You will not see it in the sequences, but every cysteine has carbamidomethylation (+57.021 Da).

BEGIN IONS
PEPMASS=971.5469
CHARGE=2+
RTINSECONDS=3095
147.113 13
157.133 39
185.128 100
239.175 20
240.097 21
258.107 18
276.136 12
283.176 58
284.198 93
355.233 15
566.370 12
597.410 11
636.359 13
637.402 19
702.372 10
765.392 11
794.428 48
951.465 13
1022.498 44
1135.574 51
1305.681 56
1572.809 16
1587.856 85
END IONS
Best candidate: ALVAPGKGILAADESTSTIK
Confidence: 99%
Modifications: none | Chemical formula: C85H148N22O29 | Calculated mass: 1941.0783 Da | Error: +0.5 ppm | Order not fixed by the main ion series: A1-L2, P5-K7, G8-I9, A12-D13, S15-I19
Assignments:
- 185.128: b2
- 284.198: b3
- 1587.856: y16
- 283.176: internal-PGK
- 1305.681: y13
- 1135.574: y11
- 794.428: y16^2
- 1022.498: y10
- 157.133: a2
- 637.402: b7
- 258.107: internal-AAD
- 355.233: b4
- 951.465: y9
- 636.359: y6
- 147.113: y1
- 765.392: y7

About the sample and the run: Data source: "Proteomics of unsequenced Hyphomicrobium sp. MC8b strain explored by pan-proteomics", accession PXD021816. Source organism: Hyphomicrobium sp. MC8b. The sample: strain: MC8b; material: cells; medium: mineral minimal medium; time: exponential phase; genome: PRJEB40967. The proteins had been digested by trypsin. Note that the instrument was Q Exactive HF.